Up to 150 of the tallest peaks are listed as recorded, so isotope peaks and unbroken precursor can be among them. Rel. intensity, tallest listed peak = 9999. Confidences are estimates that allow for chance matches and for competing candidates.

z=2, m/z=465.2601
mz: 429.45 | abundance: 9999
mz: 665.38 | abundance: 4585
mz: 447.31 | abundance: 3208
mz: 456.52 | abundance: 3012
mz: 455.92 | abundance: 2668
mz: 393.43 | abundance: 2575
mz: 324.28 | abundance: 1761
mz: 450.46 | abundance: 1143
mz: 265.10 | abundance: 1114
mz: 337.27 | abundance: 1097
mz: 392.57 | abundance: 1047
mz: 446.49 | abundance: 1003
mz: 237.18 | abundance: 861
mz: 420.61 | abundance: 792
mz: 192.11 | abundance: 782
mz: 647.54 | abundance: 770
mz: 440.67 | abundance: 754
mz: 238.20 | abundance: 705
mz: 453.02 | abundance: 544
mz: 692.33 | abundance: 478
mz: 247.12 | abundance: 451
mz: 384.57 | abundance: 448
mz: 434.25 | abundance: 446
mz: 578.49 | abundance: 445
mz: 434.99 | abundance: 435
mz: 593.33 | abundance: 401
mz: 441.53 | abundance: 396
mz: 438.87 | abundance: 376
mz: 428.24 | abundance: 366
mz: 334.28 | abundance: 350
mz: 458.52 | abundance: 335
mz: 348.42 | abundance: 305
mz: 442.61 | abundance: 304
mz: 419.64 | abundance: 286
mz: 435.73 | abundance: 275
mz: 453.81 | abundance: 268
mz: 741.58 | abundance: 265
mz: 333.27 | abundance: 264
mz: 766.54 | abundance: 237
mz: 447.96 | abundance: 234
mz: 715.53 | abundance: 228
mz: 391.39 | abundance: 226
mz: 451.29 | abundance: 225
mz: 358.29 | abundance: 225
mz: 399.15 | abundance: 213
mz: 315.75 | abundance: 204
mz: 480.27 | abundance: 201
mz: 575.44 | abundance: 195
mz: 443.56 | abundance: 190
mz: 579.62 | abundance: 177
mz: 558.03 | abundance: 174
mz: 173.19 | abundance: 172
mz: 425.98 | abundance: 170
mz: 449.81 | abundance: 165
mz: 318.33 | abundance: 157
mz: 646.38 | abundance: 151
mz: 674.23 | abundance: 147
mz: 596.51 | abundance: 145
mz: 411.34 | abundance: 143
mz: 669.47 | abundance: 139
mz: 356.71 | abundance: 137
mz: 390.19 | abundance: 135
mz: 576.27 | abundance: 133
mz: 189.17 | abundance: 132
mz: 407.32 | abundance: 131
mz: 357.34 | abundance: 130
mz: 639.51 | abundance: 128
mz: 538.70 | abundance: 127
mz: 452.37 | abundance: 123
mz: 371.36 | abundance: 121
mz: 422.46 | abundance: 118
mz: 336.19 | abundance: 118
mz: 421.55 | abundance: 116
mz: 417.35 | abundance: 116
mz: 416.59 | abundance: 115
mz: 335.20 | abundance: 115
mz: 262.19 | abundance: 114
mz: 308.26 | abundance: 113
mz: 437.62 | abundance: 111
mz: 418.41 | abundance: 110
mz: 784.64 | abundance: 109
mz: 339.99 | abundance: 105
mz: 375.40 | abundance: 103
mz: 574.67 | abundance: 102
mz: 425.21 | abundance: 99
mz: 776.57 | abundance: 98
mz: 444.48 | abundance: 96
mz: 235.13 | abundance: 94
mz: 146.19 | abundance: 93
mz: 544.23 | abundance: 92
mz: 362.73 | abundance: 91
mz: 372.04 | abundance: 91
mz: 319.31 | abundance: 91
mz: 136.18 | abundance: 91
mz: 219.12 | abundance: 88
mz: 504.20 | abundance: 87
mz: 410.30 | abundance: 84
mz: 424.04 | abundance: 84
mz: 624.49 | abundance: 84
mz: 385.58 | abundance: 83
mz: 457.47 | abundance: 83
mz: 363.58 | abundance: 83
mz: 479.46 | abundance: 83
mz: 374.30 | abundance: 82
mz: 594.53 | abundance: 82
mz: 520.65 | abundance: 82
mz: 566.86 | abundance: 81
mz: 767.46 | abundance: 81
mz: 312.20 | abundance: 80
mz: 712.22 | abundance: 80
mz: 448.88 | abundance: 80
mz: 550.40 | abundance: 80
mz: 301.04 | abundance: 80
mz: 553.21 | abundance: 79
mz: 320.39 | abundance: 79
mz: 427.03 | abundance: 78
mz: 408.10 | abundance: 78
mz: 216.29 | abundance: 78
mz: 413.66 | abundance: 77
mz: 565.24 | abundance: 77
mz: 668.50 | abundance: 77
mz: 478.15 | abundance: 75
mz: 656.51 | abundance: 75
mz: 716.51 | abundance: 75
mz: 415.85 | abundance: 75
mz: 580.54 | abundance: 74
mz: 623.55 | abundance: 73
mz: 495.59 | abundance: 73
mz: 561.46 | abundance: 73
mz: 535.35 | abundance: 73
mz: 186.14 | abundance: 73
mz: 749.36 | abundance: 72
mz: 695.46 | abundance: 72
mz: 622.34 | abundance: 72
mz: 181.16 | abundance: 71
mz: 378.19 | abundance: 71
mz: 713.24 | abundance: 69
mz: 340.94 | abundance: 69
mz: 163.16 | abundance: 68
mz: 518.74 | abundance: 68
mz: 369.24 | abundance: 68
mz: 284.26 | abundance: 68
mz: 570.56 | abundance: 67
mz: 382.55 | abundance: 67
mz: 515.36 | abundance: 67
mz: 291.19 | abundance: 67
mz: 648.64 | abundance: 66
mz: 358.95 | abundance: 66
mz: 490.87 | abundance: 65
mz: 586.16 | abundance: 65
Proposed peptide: YTSQIVGR(+6.02) (99%)
Modifications: a heavy SILAC label on R8
Chemical formula: C34[13C]6H66N12O13
Share of listed intensity explained: 30%
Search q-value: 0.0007
Neutral mass: 928.506 Da
Residues whose order the peaks leave open: G7-R8
Fragment ions: 237.18 [a2+], 247.12 [b2-H2O+], 265.10 [b2+], 324.28 [a3+], 334.28 [b3-H2O+], 337.27 [y3+], 450.46 [y4+], 451.29 [y4+ isotope], 456.52 [precursor-H2O++], 480.27 [b4+], 578.49 [y5+], 579.62 [y5+ isotope], 593.33 [b5+], 647.54 [y6-H2O+], 648.64 [y6-H2O+ isotope], 665.38 [y6+], 692.33 [b6+], 766.54 [y7+], 767.46 [y7+ isotope]

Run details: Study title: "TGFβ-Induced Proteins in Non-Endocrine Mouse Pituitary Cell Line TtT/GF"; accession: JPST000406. The biological source of the sample is Mus musculus. The sample: strain: TtT/GF; material: cultured cells; silac mix: vehicle (light) and TGFβ (heavy); fraction: fraction 21. The enzyme used for digestion was trypsin. Data were collected on LTQ Orbitrap. Fragment m/z values are accurate only to about 0.5.